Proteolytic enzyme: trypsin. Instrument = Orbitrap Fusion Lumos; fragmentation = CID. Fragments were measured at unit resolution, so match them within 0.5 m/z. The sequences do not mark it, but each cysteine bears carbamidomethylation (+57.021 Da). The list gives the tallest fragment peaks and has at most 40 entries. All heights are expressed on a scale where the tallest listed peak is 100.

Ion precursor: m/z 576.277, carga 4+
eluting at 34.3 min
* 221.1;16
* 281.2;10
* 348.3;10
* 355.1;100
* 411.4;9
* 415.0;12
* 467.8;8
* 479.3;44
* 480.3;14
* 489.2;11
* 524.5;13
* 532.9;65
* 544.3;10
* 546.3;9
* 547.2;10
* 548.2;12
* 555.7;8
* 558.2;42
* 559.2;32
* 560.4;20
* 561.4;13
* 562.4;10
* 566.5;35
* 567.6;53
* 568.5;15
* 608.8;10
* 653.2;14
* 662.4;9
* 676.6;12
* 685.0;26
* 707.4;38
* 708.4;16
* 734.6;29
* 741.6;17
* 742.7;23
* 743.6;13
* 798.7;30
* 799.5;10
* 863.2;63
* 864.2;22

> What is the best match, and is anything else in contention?
AKQDM(+15.99)ACLLKEYQEVMNSK - secure

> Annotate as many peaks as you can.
[(348.3, "y3"), (411.4, "b7++"), (467.8, "b8++"), (479.3, "y4"), (480.3, "y4 isotope"), (524.5, "b9++"), (532.9, "b13+++"), (548.2, "y13+++"), (608.8, "b15+++"), (653.2, "b11++ or y16-H2O+++"), (685.0, "y11++"), (707.4, "y6"), (708.4, "y6 isotope"), (734.6, "b12++"), (741.6, "y12++"), (798.7, "b13++"), (863.2, "b14++")]

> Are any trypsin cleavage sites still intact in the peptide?
Missed cleavage count: 2; located after K2 and K10.

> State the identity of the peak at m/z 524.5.
m/z 524.5 represents b9++, namely the first 9 residues (AKQDMACLL), charge 2+.

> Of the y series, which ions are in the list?
y3, y4, y6, y11, y12 and y13.